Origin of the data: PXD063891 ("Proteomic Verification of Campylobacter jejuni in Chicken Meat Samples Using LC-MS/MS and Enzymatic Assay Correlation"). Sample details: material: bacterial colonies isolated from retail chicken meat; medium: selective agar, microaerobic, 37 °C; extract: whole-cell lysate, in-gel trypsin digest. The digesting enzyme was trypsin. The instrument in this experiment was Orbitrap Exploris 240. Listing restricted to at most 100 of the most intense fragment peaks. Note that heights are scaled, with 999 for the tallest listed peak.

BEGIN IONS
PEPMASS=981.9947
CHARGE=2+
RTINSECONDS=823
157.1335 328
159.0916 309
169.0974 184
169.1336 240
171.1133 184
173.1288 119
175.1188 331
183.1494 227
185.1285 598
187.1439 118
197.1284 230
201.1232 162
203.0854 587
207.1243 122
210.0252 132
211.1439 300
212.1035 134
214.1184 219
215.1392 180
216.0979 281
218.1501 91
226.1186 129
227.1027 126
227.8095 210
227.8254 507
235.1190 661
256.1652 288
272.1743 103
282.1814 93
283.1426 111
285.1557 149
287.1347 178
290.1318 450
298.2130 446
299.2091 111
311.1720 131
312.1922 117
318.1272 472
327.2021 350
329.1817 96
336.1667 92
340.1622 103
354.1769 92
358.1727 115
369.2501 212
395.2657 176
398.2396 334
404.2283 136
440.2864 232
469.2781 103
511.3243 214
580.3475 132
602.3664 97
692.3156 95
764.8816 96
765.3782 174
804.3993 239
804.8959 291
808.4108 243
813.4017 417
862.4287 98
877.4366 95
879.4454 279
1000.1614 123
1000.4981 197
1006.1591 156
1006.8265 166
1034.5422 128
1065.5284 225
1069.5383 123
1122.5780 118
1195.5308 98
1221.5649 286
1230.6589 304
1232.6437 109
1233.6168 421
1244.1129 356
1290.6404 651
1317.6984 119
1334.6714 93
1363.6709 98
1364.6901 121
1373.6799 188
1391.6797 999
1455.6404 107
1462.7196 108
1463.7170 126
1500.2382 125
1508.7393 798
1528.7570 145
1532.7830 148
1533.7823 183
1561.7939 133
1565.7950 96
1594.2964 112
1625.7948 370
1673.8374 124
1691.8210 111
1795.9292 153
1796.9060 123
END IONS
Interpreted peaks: Imm-W at 159.0916, y2-NH3 at 201.1232, y2 at 218.1501, a2 at 290.1318, b2 at 318.1272, y3 at 404.2283, y5 at 602.3664, y9 at 1034.5422, y11 at 1230.6589, y12 at 1317.6984, y14 at 1532.7830, y14 isotope at 1533.7823
First choice: MWITNSPVSDVMVVWAK - fairly confident, 90%
Molecular formula: C90H139N21O24S2; Calculated monoisotopic mass: 1961.9743 Da; Mass error: +0.3 ppm; Order not shown by the fragments: M1-W2, T4-N5, P7-V8, S9-M12, A16-K17